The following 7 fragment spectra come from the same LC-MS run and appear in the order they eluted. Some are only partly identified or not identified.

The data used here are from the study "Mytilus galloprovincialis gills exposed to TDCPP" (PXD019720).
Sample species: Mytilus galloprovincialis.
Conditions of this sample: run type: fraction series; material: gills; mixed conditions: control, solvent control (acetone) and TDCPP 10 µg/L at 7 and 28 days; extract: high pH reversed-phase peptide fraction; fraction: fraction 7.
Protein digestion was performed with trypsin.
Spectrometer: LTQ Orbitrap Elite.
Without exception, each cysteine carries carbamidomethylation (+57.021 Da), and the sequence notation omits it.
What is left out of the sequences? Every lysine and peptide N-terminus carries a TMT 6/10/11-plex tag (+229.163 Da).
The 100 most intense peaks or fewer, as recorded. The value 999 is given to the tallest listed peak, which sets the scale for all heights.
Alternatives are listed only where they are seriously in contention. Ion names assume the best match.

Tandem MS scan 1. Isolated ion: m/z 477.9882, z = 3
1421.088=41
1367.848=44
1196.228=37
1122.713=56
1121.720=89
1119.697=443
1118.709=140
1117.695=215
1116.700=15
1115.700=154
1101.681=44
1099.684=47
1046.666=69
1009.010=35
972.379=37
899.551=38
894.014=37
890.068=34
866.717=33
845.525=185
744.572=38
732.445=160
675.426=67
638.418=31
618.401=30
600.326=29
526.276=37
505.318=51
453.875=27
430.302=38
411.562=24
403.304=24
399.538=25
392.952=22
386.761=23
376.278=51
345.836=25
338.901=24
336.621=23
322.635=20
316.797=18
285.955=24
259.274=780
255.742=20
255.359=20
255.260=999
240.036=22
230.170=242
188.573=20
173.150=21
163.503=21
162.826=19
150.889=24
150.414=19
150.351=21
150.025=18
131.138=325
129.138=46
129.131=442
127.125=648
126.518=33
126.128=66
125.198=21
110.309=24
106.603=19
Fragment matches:
376.278: y1
505.318: y2
618.401: y3
675.426: y4
732.445: y5
845.525: y6
230.170: whole tag
126.128: reporter
127.125: reporter
129.131: reporter
129.138: reporter
131.138: reporter
Ranked matches:
1. KIGGLEK, 90%
Modified residues: only the fixed ones
Molecular formula: C57[13C]12H121N12[15N]3O16
Protein match: Fucolectin tachylectin-4 pentraxin-1 domain-containing protein (MGAL_10B059956, A0A8B6E4M4)
Species: Mytilus galloprovincialis
Residues the ladder does not order: none

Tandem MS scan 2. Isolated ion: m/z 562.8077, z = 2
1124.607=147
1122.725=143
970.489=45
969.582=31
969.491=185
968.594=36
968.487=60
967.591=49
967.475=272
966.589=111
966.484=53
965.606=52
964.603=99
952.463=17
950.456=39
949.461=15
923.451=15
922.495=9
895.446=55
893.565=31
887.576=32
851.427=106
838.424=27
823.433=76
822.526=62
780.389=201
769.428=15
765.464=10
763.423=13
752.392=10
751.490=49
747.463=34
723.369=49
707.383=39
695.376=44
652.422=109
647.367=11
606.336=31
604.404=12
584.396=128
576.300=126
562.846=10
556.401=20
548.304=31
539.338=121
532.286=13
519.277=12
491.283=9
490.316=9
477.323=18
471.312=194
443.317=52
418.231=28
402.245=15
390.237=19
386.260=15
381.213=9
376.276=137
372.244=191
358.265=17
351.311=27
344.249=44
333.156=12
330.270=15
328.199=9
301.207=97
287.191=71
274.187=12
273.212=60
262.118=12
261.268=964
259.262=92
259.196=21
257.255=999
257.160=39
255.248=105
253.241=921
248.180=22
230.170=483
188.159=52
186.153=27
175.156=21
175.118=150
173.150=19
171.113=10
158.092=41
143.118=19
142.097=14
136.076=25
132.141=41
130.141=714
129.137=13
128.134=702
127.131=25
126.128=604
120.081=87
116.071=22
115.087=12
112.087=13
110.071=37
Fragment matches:
175.118: y1
274.187: y2
402.245: y4
606.336: y6
707.383: y7
838.424: y8
287.191: b1
418.231: b2
519.277: b3
576.300: b4
723.369: b5
780.389: b6
851.427: b7
158.092: y1-17
257.160: y2-17
328.199: y3-17
532.286: y5-17
259.196: a1
390.237: a2
491.283: a3
548.304: a4
695.376: a5
752.392: a6
823.433: a7
1124.607: parent
112.087: Imm-R-17
120.081: Imm-F
230.170: whole tag
126.128: reporter
127.131: reporter
128.134: reporter
129.137: reporter
130.141: reporter
Ranked matches:
1. GMTGFGAVR, 90%
Modified residues: only the fixed ones
Molecular formula: C46[13C]4H82N13[15N]O13S
Residues the ladder does not order: none

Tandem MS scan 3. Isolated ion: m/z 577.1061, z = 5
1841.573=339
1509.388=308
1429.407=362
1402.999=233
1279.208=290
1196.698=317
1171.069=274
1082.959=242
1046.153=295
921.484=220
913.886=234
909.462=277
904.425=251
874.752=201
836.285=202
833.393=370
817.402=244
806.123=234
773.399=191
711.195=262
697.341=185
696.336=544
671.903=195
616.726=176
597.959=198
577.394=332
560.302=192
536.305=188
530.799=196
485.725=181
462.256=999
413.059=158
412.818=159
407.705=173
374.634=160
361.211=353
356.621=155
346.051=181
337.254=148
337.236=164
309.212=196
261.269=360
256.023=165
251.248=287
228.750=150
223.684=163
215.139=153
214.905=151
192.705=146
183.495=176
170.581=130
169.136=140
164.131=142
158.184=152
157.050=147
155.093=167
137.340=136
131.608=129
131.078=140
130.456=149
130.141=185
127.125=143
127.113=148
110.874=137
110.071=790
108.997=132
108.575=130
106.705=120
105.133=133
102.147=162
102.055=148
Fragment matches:
536.305: y2
696.336: y3
833.393: y4
904.425: y5
361.211: b1
462.256: b2
817.402: b5
102.055: Imm-E
110.071: Imm-H
127.125: reporter
130.141: reporter
697.341: y3 iso1
Ranked matches:
1. MTPEELLLHQIAMLQAHCCK, 90%
Modified residues: only the fixed ones
Molecular formula: C119[13C]8H211N31[15N]2O34S4
Protein match: non-specific serine/threonine protein kinase (MGAL_10B009719, A0A8B6DTD9)
Species: Mytilus galloprovincialis
Residues the ladder does not order: P3-E5, L6-Q15, C19-K20

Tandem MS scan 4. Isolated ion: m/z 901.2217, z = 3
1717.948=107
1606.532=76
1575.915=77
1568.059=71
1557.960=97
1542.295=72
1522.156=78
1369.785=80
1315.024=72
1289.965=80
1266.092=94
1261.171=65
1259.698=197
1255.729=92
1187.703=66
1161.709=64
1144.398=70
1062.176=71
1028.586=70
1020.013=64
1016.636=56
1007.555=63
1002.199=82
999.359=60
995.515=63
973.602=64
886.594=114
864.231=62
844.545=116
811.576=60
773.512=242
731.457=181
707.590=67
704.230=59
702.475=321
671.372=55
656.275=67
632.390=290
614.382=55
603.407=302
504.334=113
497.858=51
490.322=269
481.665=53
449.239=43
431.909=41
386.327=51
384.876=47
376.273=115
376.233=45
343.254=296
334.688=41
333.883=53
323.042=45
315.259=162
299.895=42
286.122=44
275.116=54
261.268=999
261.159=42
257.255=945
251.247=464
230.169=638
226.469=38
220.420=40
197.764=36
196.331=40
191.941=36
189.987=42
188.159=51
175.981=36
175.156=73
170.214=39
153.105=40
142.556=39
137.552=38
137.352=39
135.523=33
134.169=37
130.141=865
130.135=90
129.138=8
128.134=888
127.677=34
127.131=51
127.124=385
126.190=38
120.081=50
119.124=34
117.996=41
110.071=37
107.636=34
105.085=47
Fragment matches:
376.273: y1
504.334: y2
632.390: y3
731.457: y4
844.545: y5
1557.960: y9
343.254: b1
490.322: b2
603.407: b3
702.475: b4
773.512: b5
886.594: b6
1259.698: b9
614.382: y3-18
315.259: a1
120.081: Imm-F
230.169: whole tag
127.124: reporter
127.131: reporter
128.134: reporter
129.138: reporter
130.135: reporter
130.141: reporter
Ranked matches:
1. LFLVALEEDKLQIVQQK, 99%
Modified residues: only the fixed ones
Molecular formula: C117[13C]12H216N25[15N]3O33
Residues the ladder does not order: K10-Q12

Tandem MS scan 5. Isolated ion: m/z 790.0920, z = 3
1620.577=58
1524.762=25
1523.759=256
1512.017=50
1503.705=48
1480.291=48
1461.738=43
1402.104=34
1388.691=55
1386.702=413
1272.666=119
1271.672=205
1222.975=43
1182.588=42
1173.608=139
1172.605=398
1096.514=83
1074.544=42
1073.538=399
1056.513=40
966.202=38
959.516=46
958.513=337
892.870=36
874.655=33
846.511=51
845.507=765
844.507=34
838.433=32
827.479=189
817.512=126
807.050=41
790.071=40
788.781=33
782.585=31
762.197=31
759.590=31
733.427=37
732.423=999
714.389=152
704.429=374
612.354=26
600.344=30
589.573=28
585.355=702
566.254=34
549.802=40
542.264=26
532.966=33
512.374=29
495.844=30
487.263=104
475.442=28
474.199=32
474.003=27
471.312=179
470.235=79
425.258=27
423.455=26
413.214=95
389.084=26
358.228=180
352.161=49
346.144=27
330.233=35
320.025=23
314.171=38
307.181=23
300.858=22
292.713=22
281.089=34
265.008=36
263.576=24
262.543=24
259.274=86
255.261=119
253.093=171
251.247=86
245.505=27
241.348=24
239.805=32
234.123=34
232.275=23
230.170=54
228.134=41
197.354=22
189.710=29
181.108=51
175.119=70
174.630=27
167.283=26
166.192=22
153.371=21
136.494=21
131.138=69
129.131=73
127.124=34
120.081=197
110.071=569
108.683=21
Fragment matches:
175.119: y1
487.263: y5
600.344: y6
714.389: y7
827.479: y8
958.513: y9
1073.538: y10
1172.605: y11
1271.672: y12
1386.702: y13
1523.759: y14
358.228: b1
471.312: b2
585.355: b3
732.423: b4
845.507: b5
413.214: y4-17
470.235: y5-17
1056.513: y10-17
330.233: a1
704.429: a4
817.512: a5
228.134: int(IN)
253.093: int(HD)
314.171: int(DVV)
346.144: int(VDM)
352.161: int(HDV)
474.199: int(DMLN)
110.071: Imm-H
120.081: Imm-F
230.170: whole tag
127.124: reporter
129.131: reporter
131.138: reporter
733.427: b4 iso1
846.511: b5 iso1
959.516: y9 iso1
1074.544: y10 iso1
1173.608: y11 iso1
1272.666: y12 iso1
1524.762: y14 iso1
Ranked matches:
1. QINFIHDVVDMLNIGPGTR, 99%
Modified residues: only the fixed ones
Molecular formula: C102[13C]4H171N28[15N]O30S
Residues the ladder does not order: G15-T18

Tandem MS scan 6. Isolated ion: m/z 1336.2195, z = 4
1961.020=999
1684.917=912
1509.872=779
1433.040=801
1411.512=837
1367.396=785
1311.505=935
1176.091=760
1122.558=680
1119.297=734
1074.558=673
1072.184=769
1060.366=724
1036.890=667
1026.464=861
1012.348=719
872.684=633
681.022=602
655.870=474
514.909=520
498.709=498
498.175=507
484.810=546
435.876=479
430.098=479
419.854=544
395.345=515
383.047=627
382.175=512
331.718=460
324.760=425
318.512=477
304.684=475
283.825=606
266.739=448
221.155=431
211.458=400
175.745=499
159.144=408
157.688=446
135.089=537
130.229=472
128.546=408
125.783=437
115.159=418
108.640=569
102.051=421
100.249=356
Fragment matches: none
Ranked matches: no confident match

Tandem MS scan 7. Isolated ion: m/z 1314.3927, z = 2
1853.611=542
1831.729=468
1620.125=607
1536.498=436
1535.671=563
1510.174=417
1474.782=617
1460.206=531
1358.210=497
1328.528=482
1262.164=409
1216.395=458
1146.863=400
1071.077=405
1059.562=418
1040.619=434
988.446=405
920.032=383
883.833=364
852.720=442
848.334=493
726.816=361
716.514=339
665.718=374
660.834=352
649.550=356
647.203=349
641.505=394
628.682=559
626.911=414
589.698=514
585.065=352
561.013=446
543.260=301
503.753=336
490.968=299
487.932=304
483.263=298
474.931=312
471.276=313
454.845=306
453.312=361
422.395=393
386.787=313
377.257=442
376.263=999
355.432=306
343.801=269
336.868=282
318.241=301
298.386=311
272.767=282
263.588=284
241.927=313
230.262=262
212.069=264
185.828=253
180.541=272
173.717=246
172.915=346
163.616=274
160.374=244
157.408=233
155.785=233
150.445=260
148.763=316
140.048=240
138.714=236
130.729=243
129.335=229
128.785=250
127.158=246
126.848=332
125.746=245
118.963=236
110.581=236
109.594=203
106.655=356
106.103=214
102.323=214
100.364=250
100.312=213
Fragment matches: none
Ranked matches: no reliable match